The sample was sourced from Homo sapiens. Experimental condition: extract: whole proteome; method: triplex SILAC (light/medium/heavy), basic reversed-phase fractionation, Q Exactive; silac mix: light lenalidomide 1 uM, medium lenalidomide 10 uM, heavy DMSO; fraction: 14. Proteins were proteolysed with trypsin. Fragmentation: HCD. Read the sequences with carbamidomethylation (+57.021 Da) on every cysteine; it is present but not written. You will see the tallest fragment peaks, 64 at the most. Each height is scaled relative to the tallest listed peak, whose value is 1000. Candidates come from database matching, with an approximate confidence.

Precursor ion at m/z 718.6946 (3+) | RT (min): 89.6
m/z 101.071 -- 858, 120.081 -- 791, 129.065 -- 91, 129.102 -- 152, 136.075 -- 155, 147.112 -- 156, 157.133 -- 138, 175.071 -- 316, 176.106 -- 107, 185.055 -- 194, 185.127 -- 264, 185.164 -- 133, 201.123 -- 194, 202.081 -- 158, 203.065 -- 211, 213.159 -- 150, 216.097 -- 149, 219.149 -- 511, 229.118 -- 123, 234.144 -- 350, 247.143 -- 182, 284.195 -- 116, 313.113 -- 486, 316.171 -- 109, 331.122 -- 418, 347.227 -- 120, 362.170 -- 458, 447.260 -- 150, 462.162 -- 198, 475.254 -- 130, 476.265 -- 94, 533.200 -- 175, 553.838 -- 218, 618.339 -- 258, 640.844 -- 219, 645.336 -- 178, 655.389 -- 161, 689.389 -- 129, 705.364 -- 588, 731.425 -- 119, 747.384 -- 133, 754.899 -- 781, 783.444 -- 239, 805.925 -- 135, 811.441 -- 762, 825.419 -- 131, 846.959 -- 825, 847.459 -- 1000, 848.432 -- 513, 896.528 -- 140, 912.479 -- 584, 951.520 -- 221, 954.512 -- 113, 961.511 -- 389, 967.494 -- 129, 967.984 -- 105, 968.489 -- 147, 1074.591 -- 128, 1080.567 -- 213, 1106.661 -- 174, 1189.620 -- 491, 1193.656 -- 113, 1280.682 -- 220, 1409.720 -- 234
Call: DSQMALVESLEYVRGEISK
How sure: 99%
Mods: none
Formula: C92H152N24O33S
Calculated mass: 2153.0674 Da
Explained intensity: 63%
Bond coverage: 15 of 18
Protein's organism: Homo sapiens
Fragment assignments: {"847.459": "y15^2+i", "101.071": "Q immonium", "846.959": "y15^2", "754.899": "y13^2", "811.441": "y14^2", "705.364": "y12^2", "912.479": "y16^2", "313.113": "b3-H2O", "331.122": "b3", "234.144": "y2", "175.071": "a2", "185.127": "int(AL)", "1409.720": "y12", "951.520": "y8", "1280.682": "y11", "640.844": "y11^2", "1080.567": "y9", "203.065": "b2", "462.162": "b4", "185.055": "b2-H2O", "201.123": "int(SL)", "533.200": "b5", "147.112": "y1", "136.075": "Y immonium", "129.102": "y1-H2O", "213.159": "int(LV)", "216.097": "int(SQ)", "157.133": "int(AL-CO)", "185.164": "int(LV-CO)", "689.389": "y6", "967.494": "y17-H2O^2", "229.118": "int(VE)", "347.227": "y3", "284.195": "int(ALV)", "1193.656": "y10", "476.265": "y4"}